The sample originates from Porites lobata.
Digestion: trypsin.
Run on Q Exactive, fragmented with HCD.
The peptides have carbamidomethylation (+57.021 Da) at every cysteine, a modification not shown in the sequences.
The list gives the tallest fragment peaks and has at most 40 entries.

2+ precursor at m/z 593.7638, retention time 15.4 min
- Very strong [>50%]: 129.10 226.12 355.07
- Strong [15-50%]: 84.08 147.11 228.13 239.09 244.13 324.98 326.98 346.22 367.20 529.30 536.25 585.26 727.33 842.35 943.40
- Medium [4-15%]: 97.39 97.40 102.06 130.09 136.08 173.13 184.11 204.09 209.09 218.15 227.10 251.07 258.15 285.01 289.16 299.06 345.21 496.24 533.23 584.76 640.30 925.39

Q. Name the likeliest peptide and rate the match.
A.
- DKTDSGSGYEK 99%

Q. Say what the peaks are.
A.
mz,ion
147.11,y1
496.24,y4
640.30,y6
727.33,y7
842.35,y8
943.40,y9
536.25,y10^2
244.13,b2
129.10,y1-H2O
130.09,y1-NH3
258.15,y2-H2O
925.39,y9-H2O
226.12,b2-H2O
227.10,b2-NH3
584.76,precursor-H2O^2
585.26,precursor-NH3^2
84.08,imm. K-NH3
102.06,imm. E
136.08,imm. Y

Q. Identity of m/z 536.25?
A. m/z 536.25 = y10^2; the last 10 residues (KTDSGSGYEK), charge 2+.

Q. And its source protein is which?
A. Gelsolin-like domain-containing protein (PLOB_00018962, A0ABN8RCN5), residues 269 to 279.

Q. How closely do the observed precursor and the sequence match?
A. m/z calculated: 593.7648. Resulting error: -1.6 ppm.